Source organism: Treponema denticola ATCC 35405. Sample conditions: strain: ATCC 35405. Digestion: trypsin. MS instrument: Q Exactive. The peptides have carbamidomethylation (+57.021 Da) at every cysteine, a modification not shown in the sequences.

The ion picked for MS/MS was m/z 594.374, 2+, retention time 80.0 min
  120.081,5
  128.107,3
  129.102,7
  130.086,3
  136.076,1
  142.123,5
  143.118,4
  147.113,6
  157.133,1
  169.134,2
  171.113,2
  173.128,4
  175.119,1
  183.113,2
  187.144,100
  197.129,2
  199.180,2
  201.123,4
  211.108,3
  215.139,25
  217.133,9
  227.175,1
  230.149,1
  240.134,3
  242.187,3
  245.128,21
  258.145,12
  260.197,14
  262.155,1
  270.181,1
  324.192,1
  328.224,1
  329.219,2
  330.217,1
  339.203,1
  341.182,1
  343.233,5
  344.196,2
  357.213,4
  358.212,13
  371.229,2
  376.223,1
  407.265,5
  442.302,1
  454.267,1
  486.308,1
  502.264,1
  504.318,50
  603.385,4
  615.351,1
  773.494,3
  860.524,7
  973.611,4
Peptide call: TILSGLVPFLK
Confidence: confident, 99%
Mods: none | Formula: C58H98N12O14 | Monoisotopic mass: 1186.7325 Da | Share of listed intensity explained: 90% | Bond coverage: 8 of 10 | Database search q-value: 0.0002 | Source protein: Methionine--tRNA ligase (metG, Q73NT9) | Residues whose order the peaks leave open: T1-I2, G5-L6
Assigned peaks: 147.113 y1; 260.197 y2; 407.265 y3; 504.318 y4; 603.385 y5; 773.494 y7; 860.524 y8; 973.611 y9; 215.139 b2; 328.224 b3; 129.102 y1-H2O; 130.086 y1-NH3; 242.187 y2-H2O; 486.308 y4-H2O; 197.129 b2-H2O; 454.267 b5-H2O; 187.144 a2; 143.118 int(GL-CO); 171.113 int(GL); 173.128 int(LS-CO); 183.113 int(LS-H2O); 199.180 int(IL-CO); 201.123 int(LS); 217.133 int(PF-CO); 227.175 int(IL); 240.134 int(LSG-H2O); 245.128 int(PF); 258.145 int(LSG); 270.181 int(GLV); 344.196 int(VPF); 357.213 int(SGLV); 358.212 int(PFL); 371.229 int(ILSG); 120.081 imm F